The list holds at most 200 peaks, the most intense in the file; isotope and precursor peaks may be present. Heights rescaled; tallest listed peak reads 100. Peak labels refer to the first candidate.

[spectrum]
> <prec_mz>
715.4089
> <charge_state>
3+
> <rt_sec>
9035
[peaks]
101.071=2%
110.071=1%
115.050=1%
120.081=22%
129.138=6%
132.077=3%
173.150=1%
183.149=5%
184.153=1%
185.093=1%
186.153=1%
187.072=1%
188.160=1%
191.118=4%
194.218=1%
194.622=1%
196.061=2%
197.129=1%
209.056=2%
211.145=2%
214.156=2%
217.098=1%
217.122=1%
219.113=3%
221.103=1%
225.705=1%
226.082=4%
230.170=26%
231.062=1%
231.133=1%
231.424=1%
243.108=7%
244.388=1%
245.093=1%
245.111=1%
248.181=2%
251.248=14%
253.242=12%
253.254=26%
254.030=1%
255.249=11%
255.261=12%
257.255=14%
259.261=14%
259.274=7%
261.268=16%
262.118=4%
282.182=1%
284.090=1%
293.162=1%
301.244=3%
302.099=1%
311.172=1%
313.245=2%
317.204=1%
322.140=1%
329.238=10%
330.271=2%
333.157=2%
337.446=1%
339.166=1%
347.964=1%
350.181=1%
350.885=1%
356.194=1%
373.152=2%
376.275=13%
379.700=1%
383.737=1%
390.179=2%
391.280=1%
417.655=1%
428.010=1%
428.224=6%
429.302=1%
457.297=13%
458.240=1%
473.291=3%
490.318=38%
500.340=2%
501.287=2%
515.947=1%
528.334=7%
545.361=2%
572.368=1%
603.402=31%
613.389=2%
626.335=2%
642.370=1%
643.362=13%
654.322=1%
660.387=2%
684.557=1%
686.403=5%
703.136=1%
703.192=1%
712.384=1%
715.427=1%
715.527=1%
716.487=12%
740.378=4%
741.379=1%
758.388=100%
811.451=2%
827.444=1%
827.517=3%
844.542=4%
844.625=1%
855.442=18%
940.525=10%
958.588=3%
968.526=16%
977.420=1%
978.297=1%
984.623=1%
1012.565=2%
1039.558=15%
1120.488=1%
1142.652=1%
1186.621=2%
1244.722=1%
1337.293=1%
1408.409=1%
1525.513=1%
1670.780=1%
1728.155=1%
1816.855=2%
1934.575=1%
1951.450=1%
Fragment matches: {"101.071": "imm Q", "120.081": "imm F", "129.138": "reporter", "183.149": "int(PI-CO)", "184.153": "int(PI-CO) M+1", "187.072": "int(AD)", "191.118": "int(AF-CO)", "211.145": "int(PI)", "219.113": "int(AF)", "230.170": "tag ion", "231.062": "int(DD)", "243.108": "int(NQ)", "262.118": "int(FN)", "282.182": "int(PIA)", "301.244": "a1+", "302.099": "int(ADD)", "329.238": "b1+", "333.157": "int(AFN)", "356.194": "int(NQL)", "376.275": "y1+", "390.179": "int(FNQ)", "429.302": "a2+", "457.297": "b2+", "473.291": "y2-NH3+", "490.318": "y2+", "500.340": "a3+", "528.334": "b3+", "603.402": "y3+", "626.335": "b4-NH3+", "643.362": "b4+", "740.378": "b5-H2O+", "741.379": "b5-H2O+ M+1", "758.388": "b5+", "827.444": "a6+", "827.517": "y5-NH3+", "844.542": "y5+", "855.442": "b6+", "940.525": "a7+", "958.588": "y6+", "968.526": "b7+", "1039.558": "b8+", "1186.621": "b9+"}
Likeliest peptide: [+229.1629]-VQADDPIAFNQLINK[+229.1629] (confident)
Modifications: a TMT 6/10/11-plex tag on the N-terminus and a TMT 6/10/11-plex tag on K15 | Share of listed intensity explained: 62% | Backbone bonds with an ion: 13 of 14 | From protein: Coatomer subunit beta (MGAL_10B014351, A0A8B6F1F4) | Protein positions: 683-697 | Protein's organism: Mytilus galloprovincialis | Precursor neutral mass: 2143.205 Da | Order not shown by the fragments: Q11-L12

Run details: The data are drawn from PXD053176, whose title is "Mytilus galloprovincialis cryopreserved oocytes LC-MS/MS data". Biological source: Mytilus galloprovincialis. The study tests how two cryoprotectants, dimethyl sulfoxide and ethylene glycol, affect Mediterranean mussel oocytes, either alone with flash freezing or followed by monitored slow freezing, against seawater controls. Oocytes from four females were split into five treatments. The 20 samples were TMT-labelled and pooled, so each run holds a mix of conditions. Sample details: material: oocytes; multiplexed conditions: seawater control, DMSO 1.5 M, ethylene glycol 1.5 M, each cryoprotectant with flash freezing or monitored slow freezing; fraction: 5. Enzymatic digestion was performed using trypsin. Instrument of acquisition: LTQ Orbitrap Elite.